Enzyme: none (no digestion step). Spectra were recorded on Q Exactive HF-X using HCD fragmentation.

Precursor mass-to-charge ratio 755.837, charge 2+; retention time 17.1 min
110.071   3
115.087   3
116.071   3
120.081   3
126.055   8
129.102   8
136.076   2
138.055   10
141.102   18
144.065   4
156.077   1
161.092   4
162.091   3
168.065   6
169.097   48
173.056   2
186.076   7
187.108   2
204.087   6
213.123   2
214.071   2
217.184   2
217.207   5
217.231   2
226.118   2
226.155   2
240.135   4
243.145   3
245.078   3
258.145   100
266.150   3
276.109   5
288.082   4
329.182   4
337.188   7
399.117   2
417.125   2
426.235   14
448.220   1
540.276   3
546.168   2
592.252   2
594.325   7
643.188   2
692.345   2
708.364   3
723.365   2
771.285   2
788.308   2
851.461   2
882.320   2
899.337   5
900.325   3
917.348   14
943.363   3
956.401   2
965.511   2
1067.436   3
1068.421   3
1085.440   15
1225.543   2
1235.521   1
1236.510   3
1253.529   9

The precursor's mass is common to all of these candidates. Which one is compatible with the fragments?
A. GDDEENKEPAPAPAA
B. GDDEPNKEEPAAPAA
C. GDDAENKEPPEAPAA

A (GDDEENKEPAPAPAA).

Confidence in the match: 0.99
Labelled peaks: 141.102 is int PA-CO, 161.092 is y2, 169.097 is int PA, 173.056 is b2, 240.135 is y3-H2O, 243.145 is int NK, 245.078 is int DE, 258.145 is y3, 266.150 is int PAP, 288.082 is b3, 329.182 is y4, 337.188 is int PAPA, 399.117 is b4-H2O, 417.125 is b4, 426.235 is y5, 546.168 is b5, 594.325 is y7, 643.188 is b6-NH3, 723.365 is y8, 771.285 is b7-NH3, 788.308 is b7, 851.461 is y9, 899.337 is b8-H2O, 900.325 is b8-NH3, 917.348 is b8, 965.511 is y10, 1067.436 is b10-H2O, 1068.421 is b10-NH3, 1085.440 is b10, 1235.521 is b12-H2O, 1236.510 is b12-NH3, 1253.529 is b12